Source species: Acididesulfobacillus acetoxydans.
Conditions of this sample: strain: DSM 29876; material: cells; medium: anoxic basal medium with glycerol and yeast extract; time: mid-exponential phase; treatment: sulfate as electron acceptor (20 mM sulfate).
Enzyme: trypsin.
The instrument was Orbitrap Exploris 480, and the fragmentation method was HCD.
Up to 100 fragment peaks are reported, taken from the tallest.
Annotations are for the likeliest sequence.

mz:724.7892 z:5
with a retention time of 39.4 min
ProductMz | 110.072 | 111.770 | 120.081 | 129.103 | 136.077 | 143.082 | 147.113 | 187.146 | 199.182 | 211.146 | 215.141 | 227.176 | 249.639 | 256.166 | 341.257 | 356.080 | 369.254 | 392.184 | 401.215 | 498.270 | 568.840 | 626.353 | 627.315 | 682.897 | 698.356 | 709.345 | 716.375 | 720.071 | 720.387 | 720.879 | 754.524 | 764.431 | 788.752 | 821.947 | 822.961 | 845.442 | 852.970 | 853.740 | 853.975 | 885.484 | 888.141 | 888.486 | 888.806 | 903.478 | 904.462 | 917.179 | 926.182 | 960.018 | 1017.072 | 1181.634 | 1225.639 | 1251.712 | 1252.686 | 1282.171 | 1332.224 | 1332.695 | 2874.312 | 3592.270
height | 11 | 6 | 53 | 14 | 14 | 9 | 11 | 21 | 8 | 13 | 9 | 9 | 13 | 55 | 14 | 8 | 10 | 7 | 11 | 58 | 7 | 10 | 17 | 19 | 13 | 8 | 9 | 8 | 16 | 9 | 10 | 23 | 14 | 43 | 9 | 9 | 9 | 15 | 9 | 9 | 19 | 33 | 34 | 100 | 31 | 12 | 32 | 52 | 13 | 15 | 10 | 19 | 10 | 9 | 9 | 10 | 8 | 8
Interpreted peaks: F immonium (120.081), Y immonium (136.077), a(2) (187.146), b(2) (215.141), y(4)++ (249.639), y(3) (401.215), y(4) (498.270), y(5) (627.315), y(6) (698.356), b(23)+++ (888.141), y(15)++ (903.478), y(16)++ (960.018)
Suggested sequence: TLGDFQRLPLTSKEDLRLNYPFGLFAEPPER
Match confidence: 90%
Molecular formula: C166H255N43O48 | Calculated mass: 3618.8835 Da | Matched intensity: 36% | Protein: Phenylacetate-coenzyme A ligase (DEACI_0825, A0A8S0XCR7) | Position in protein: 42-72 | Species: Acididesulfobacillus acetoxydans | Neutral mass: 3618.910 Da | Residues whose order the peaks leave open: T1-L2, G3-D15, R17-G23, L24-F25, P29-R31